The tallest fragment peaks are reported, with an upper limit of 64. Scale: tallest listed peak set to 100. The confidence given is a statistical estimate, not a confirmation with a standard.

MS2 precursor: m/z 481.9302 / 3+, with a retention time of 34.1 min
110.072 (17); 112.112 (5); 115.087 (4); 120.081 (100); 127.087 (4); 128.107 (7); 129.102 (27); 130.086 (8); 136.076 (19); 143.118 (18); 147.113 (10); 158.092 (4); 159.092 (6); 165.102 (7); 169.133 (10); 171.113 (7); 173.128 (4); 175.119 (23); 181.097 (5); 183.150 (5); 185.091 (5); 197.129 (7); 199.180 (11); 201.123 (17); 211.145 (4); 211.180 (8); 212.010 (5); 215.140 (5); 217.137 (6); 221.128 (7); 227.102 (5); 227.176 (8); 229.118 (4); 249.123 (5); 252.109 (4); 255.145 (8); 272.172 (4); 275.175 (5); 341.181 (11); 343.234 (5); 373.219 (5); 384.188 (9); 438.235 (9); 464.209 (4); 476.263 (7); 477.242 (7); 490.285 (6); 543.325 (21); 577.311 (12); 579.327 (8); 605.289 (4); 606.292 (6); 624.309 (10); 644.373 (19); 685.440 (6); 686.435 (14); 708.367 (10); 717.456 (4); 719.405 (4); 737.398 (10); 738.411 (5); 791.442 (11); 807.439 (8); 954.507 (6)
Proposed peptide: [+26.0157]-LVNHFVEEFKR
Assignment confidence: 0.70
Precursor neutral mass: 1442.769 Da
Fragment annotation: Imm-H (110.072); a1 (112.112); Imm-F (120.081); y1-NH3 (158.092); y1 (175.119); a2 (211.180); y4 (579.327); y5 (708.367); y6 (807.439); y7 (954.507)

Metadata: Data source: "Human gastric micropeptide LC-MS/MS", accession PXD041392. The origin of the sample is Homo sapiens. Experimental condition: extract: 3-10 kDa ultrafiltration fraction. For digestion, trypsin was used. The mass spectrometer used was Orbitrap Fusion Lumos, with HCD as the fragmentation method.